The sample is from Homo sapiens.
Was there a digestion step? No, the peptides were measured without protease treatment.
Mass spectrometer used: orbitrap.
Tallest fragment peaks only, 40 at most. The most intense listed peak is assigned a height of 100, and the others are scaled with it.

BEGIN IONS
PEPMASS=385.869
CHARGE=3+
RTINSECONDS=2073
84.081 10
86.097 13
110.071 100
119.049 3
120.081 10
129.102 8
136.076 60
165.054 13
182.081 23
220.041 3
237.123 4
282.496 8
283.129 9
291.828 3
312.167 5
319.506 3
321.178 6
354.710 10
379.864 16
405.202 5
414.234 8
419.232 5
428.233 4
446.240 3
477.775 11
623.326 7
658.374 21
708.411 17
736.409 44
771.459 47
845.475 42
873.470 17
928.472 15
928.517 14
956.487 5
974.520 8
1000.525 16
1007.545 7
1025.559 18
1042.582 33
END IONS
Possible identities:
* HSERLIHTY: 0.99
Mods: none
Monoisotopic mass: 1154.5833 Da
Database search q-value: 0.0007
From protein: PC-esterase domain-containing protein 1A (PCED1A, Q9H1Q7)
Position in protein: 431-439
Species: Homo sapiens
Fragment ions: imm(H) 110.071 | imm(Y) 136.076 | b6 736.409 | a7 845.475 | y1 182.081 | a6 708.411 | b7 873.470 | y8-H2O 1000.525 | parent-H2O+++ 379.864 | imm(L/I) 86.097 | y2 283.129 | b8 974.520 | b5 623.326 | b5++ 312.167 | b7-H2O++ 428.233